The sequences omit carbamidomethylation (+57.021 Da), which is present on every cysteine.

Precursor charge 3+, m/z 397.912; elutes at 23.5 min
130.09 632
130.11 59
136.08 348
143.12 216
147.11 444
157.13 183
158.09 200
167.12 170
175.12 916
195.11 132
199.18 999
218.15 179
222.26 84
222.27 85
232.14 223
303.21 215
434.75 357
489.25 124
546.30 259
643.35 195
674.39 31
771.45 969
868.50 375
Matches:
1) LLPPPKNERK - 0.99
PTMs: none; Molecular formula: C54H94N16O14; Calculated mass: 1190.7135 Da; Cleavages seen: 6 of 9; Species: Homo sapiens; Measured neutral mass: 1190.714 Da
Matched peaks:
y1 147.11
y2 303.21
y4 546.30
y5 674.39
y6 771.45
y7 868.50
y7 2+ 434.75
y1-NH3 130.09
a2 199.18
internal-PP-CO 167.12
internal-PP 195.11

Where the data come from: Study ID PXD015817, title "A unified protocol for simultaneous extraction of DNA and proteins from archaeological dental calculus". Sample source (organism): Homo sapiens. Sample details: material: archaeological dental calculus. Cleaved with trypsin. Recorded on Q Exactive.